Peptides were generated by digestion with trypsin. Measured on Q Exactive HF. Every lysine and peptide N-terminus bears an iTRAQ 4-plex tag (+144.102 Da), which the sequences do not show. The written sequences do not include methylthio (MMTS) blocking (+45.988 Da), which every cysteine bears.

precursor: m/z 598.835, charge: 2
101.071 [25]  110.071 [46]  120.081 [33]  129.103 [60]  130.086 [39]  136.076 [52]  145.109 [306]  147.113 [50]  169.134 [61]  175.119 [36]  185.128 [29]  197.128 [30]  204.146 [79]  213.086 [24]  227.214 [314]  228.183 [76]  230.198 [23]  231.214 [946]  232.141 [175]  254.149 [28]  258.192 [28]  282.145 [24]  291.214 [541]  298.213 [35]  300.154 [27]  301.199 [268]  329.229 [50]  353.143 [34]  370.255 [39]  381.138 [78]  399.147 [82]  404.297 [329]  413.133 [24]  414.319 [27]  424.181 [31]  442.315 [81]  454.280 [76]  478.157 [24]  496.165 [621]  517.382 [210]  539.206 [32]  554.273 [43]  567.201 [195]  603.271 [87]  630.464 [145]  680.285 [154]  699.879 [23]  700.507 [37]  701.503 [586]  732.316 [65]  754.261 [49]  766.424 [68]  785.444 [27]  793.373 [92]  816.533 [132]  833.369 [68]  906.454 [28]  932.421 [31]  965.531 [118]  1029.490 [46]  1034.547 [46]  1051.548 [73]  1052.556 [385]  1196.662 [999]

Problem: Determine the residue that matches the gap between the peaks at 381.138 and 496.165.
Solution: Taking the difference yields 115.027, in agreement with asparagine (N) with deamidation, residue mass 115.027.

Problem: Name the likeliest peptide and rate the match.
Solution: SCN[Deamidated]ALLLK
Est. probability: 0.99

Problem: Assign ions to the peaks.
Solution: y1 = 291.214, y2 = 404.297, y3 = 517.382, y4 = 630.464, y5 = 701.503, y6 = 816.533, y7 = 965.531, b1 = 232.141, b2 = 381.138, b3 = 496.165, b4 = 567.201, b5 = 680.285, b6 = 793.373, b7 = 906.454, b3-H2O = 478.157, a1 = 204.146, a2 = 353.143, a4 = 539.206, precursor = 1196.662, int(AL) = 185.128, int(ALL) = 298.213, int(N[Deamidated]AL) = 300.154, intact tag = 145.109

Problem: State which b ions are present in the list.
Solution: b1, b2, b3, b4, b5, b6 and b7.

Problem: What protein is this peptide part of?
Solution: phosphopyruvate hydratase (TRITD_5Av1G005750, A0A9R0TG74, Triticum turgidum), residues 347 to 354; the same sequence is also encoded elsewhere (other genes: 8).